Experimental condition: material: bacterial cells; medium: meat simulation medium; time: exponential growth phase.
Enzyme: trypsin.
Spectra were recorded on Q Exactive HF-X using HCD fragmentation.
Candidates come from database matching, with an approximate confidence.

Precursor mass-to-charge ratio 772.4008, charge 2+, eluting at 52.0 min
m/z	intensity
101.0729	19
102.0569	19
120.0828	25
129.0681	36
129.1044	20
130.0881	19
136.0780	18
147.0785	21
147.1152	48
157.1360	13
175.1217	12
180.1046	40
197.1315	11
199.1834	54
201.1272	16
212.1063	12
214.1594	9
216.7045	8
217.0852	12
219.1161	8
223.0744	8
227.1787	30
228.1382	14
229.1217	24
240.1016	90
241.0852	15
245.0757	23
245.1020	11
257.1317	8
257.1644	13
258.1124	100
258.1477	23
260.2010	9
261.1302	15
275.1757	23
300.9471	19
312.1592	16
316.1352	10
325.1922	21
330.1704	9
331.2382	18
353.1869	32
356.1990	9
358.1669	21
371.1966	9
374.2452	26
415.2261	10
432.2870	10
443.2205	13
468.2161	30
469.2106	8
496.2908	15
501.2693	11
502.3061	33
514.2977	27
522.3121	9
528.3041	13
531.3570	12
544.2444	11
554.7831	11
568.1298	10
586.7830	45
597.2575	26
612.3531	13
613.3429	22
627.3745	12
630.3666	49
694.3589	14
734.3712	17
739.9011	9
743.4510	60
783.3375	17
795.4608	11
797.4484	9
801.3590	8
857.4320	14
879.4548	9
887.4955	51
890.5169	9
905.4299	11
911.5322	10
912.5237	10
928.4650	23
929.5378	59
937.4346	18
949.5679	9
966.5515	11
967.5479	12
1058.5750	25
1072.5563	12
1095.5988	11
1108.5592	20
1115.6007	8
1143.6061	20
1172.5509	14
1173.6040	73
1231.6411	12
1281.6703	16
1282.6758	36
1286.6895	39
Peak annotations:
147.12  y1+
275.18  y2+
374.25  y3+
502.31  y4+
630.37  y5+
743.45  y6+
929.54  y7+
1058.58  y8+
1173.60  y9+
1286.69  y10+
258.11  b2+
371.20  b3+
801.36  b6+
129.10  y1-H2O+
130.09  y1-NH3+
257.16  y2-H2O+
258.15  y2-NH3+
613.34  y5-NH3+
240.10  b2-H2O+
241.09  b2-NH3+
353.19  b3-H2O+
468.22  b4-H2O+
597.26  b5-H2O+
783.34  b6-H2O+
102.06  a1+
356.20  int QQV
358.17  int IDE
544.24  int IDEW
101.07  imm(Q)
Candidate: EQIDEWIQQVQK
Confidence: firm, 99%
Close rivals: none close
PTMs: none
Formula: C68H106N18O23
Theoretical neutral mass: 1542.7678 Da
Explained intensity: 45%
Backbone bonds with an ion: 10 of 11
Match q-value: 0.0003
Organism: Brochothrix thermosphacta